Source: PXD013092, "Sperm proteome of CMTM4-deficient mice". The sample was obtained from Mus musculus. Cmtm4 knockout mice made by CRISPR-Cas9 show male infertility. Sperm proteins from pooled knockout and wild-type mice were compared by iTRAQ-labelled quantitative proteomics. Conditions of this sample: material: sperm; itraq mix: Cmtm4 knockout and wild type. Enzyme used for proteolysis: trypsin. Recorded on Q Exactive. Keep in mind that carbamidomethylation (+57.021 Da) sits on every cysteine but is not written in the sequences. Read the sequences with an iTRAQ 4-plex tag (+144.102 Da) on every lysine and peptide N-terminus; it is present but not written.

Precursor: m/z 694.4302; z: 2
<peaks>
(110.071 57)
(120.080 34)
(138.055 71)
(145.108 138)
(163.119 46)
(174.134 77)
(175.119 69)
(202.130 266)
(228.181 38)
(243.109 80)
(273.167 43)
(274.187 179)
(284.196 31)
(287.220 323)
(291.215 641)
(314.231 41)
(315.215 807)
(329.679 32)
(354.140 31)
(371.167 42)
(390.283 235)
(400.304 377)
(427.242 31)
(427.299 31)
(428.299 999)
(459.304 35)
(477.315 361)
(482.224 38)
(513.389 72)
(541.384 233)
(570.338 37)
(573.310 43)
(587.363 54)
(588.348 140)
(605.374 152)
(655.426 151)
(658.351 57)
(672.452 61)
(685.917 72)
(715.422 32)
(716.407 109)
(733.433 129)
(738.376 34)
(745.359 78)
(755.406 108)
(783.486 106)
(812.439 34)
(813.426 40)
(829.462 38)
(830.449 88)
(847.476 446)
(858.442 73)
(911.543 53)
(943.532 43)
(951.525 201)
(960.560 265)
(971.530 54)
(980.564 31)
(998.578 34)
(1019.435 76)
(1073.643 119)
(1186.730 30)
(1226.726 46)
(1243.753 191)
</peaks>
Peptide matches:
#1 GLLINQQSVK (very strong, 99%)
Intensity explained: 80%
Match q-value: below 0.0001
Protein: Tektin-like protein 1 (Tektl1, Q9D4K7)
Protein positions: 171-180
Neutral mass: 1386.846 Da
Stretches of unproven order: none
Explained peaks:
m/z 145.108: whole tag
m/z 174.134: a1
m/z 202.130: b1
m/z 243.109: int NQ
m/z 274.187: y1-NH3
m/z 287.220: a2
m/z 291.215: y1
m/z 315.215: b2
m/z 371.167: int NQQ
m/z 390.283: y2
m/z 400.304: a3
m/z 428.299: b3
m/z 459.304: y3-H2O
m/z 477.315: y3
m/z 513.389: a4
m/z 541.384: b4
m/z 587.363: y4-H2O
m/z 588.348: y4-NH3
m/z 605.374: y4
m/z 655.426: b5
m/z 685.917: precursor-NH3^2
m/z 715.422: y5-H2O
m/z 716.407: y5-NH3
m/z 733.433: y5
m/z 783.486: b6
m/z 829.462: y6-H2O
m/z 830.449: y6-NH3
m/z 847.476: y6
m/z 911.543: b7
m/z 943.532: y7-NH3
m/z 960.560: y7
m/z 980.564: b8-H2O
m/z 998.578: b8
m/z 1073.643: y8
m/z 1186.730: y9